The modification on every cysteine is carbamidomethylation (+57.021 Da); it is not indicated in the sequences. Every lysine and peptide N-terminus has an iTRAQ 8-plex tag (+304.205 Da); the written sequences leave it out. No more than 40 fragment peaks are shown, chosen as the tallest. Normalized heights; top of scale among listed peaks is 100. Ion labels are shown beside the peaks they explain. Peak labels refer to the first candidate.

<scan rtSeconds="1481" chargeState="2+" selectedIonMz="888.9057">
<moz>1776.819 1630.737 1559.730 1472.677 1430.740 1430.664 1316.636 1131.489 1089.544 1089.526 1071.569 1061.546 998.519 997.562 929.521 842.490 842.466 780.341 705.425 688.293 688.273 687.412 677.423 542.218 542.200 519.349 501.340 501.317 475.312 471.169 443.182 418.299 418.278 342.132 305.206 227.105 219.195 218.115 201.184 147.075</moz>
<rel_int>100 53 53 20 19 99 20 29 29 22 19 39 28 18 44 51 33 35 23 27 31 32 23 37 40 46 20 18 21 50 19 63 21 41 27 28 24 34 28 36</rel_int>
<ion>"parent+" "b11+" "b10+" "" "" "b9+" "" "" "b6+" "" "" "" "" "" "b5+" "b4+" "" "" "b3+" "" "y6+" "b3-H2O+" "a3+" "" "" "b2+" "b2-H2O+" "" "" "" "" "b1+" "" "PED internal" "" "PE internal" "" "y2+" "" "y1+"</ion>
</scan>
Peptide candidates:
  LTWHSCPEDEAQ 99%
Modifications: only the fixed ones | Intensity explained: 58% | Cleavages seen: 9 of 11 | Residues the ladder does not order: P7-D9

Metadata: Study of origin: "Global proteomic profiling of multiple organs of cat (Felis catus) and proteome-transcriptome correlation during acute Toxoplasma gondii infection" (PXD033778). Sample: Felis catus. Conditions of this sample: time: 7 days post-infection. Enzyme used for proteolysis: trypsin. Data were collected on TripleTOF 5600.